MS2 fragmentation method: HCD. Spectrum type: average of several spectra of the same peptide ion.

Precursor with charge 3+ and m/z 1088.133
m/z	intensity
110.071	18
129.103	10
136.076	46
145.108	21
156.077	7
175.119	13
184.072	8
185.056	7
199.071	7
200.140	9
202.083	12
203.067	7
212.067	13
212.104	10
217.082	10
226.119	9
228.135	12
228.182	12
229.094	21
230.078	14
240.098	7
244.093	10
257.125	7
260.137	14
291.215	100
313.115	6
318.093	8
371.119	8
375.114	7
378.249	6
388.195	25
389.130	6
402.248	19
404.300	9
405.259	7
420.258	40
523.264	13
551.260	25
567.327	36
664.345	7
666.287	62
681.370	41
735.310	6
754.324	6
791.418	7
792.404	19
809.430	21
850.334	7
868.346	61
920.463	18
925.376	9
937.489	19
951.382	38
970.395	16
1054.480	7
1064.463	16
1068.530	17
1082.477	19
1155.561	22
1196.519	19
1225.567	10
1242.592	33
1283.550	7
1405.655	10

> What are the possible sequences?
- [+144.1021]-DQYDSDTLNSEGSDDAYSSMQQNFEK[+144.1021] (prob. 99%)

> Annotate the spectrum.
136.076 -> immonium Y; 145.108 -> cleaved tag; 184.072 -> int(NS-H2O); 185.056 -> int(DS-H2O); 199.071 -> int(DT-H2O); 200.140 -> int(LN-CO); 202.083 -> int(NS); 203.067 -> int(DS); 217.082 -> int(DT); 228.135 -> int(LN); 257.125 -> int(QQ); 260.137 -> b(1); 291.215 -> y(1); 318.093 -> int(DSD); 375.114 -> int(GSDD); 388.195 -> b(2); 389.130 -> int(EGSD); 402.248 -> y(2)-H2O; 420.258 -> y(2); 523.264 -> a(3); 551.260 -> b(3); 567.327 -> y(3); 664.345 -> y(4)-NH3; 666.287 -> b(4); 681.370 -> y(4); 735.310 -> b(5)-H2O; 791.418 -> y(5)-H2O; 792.404 -> y(5)-NH3; 809.430 -> y(5); 850.334 -> b(6)-H2O; 868.346 -> b(6); 920.463 -> y(6)-NH3; 937.489 -> y(6); 951.382 -> b(7)-H2O; 1054.480 -> a(8); 1064.463 -> b(8)-H2O; 1068.530 -> y(7); 1082.477 -> b(8); 1155.561 -> y(8); 1196.519 -> b(9); 1225.567 -> y(9)-NH3; 1242.592 -> y(9); 1283.550 -> b(10); 1405.655 -> y(10)